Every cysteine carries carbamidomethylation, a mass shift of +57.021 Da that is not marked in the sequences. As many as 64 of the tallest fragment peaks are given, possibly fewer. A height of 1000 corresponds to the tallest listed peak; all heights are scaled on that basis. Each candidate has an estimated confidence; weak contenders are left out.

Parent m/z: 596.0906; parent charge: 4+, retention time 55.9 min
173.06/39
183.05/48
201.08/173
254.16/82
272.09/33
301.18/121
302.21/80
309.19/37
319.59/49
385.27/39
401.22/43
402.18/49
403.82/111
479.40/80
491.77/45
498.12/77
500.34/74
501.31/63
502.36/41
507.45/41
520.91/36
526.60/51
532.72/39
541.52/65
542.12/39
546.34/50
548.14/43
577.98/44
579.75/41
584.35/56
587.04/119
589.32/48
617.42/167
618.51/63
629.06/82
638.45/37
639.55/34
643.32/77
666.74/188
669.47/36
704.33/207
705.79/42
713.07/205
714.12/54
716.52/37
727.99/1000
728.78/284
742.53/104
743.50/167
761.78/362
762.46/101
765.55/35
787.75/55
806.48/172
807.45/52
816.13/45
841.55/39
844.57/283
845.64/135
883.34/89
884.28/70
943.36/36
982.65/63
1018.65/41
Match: VTALLLTHGHEDHIGAVPFLLK
How sure: 0.99
Alternative assignments: none
Modified residues: none
Precursor mass error: +2.8 ppm
From protein: Ribonuclease J (rnj, U1EUU8)
Location: 93-114
Species: Cutibacterium granulosum
Order taken from the database: L6-E11, D12-H13, G15-A16, P18-K22
Annotation:
173.06/39 a2
183.05/48 ?
201.08/173 b2
254.16/82 b3-H2O
272.09/33 b3
301.18/121 ?
302.21/80 ?
309.19/37 ?
319.59/49 ?
385.27/39 b4
401.22/43 ?
402.18/49 ?
403.82/111 ?
479.40/80 ?
491.77/45 ?
498.12/77 ?
500.34/74 ?
501.31/63 ?
502.36/41 ?
507.45/41 ?
520.91/36 ?
526.60/51 ?
532.72/39 ?
541.52/65 ?
542.12/39 ?
546.34/50 ?
548.14/43 ?
577.98/44 ?
579.75/41 ?
584.35/56 ?
587.04/119 b11++
589.32/48 ?
617.42/167 y5
618.51/63 y5 iso1
629.06/82 y17+++
638.45/37 ?
639.55/34 ?
643.32/77 ?
666.74/188 y18+++
669.47/36 ?
704.33/207 ?
705.79/42 ?
713.07/205 b13++
714.12/54 ?
716.52/37 y6
727.99/1000 y20+++
728.78/284 ?
742.53/104 ?
743.50/167 ?
761.78/362 y21+++
762.46/101 ?
765.55/35 ?
787.75/55 ?
806.48/172 ?
807.45/52 ?
816.13/45 ?
841.55/39 ?
844.57/283 y8
845.64/135 y8 iso1
883.34/89 b17++
884.28/70 ?
943.36/36 ?
982.65/63 ?
1018.65/41 ?

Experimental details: This sample is of Cutibacterium granulosum DSM 20700 origin. Proteolysis: trypsin. Tandem mass spectra were obtained on Orbitrap Fusion Lumos by means of CID fragmentation. The fragment scans are low resolution (about ±0.5 m/z).